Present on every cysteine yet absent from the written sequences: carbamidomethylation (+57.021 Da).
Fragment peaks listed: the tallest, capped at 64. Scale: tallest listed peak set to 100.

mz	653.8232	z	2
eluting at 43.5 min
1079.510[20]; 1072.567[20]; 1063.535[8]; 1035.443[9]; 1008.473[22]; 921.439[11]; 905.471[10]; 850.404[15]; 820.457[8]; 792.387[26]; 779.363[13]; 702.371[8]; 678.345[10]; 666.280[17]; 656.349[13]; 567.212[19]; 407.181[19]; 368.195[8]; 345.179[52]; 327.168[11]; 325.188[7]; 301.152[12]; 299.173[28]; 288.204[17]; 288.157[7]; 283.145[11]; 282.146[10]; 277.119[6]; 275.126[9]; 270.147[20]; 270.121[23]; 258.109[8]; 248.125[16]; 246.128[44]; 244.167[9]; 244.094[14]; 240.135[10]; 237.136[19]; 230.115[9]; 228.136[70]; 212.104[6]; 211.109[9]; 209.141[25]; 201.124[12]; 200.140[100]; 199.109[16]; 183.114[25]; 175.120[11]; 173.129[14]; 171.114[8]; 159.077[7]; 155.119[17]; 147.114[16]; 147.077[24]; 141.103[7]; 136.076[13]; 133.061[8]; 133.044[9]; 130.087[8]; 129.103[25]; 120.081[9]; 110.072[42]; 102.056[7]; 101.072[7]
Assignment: NLASAALVCHHN
Conf.: 99%
Modifications: only the fixed ones
Bond coverage: 10 of 11
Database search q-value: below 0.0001
Ion assignments:
110.072,H immonium
133.044,C(cam) immonium
133.061,y1
200.140,a2
211.109,b2-17
212.104,int. ASA-18
228.136,b2
230.115,int. ASA
270.121,y2
282.146,b3-17
299.173,b3
301.152,int. ASAA
368.195,b4-18
407.181,y3
567.212,y4
666.280,y5
779.363,y6
850.404,y7
921.439,y8
1008.473,y9
1079.510,y10

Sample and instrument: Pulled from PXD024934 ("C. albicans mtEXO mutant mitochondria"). Species sampled: Candida albicans. The sample: material: isolated mitochondria; extract: FASP trypsin digest. Proteins were digested with trypsin. The instrument was LTQ Orbitrap Elite, and the fragmentation method was HCD.